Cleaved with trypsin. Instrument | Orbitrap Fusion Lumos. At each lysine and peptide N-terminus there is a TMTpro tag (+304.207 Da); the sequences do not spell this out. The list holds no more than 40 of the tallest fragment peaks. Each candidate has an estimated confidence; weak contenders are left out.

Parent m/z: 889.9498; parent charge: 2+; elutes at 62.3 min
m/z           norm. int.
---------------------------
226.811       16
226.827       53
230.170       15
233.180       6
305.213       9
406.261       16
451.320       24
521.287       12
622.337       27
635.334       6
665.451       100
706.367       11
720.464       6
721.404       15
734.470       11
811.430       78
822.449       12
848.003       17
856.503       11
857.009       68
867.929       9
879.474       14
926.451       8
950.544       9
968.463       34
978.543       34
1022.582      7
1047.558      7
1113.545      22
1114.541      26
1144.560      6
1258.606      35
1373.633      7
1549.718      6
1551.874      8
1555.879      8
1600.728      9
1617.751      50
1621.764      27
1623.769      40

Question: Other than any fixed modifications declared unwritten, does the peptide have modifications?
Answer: None to report.

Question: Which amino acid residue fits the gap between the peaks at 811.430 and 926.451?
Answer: Difference 115.021, in line with aspartate (D) (residue mass 115.027).

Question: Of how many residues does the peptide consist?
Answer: It contains 13 residues.

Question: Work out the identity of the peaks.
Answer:
ion	m/z
y7	811.430
y8	926.451
y10	1144.560
y11	1258.606
y12	1373.633
b1	406.261
b2	521.287
b3	635.334
b4	706.367
b6	968.463
tag ion	305.213

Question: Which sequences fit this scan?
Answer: TDNAFDLGTTTYR (almost certain, 99%)

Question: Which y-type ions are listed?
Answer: y7, y8, y10, y11 and y12.

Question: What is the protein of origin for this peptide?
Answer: Cell wall surface anchor family protein (Bd0704, Q6MPY4), residues 1204 to 1216.

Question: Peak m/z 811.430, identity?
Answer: What appears at m/z 811.430 is y7, namely the last 7 residues (LGTTTYR), charge 1+.

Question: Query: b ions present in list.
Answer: b1, b2, b3, b4 and b6.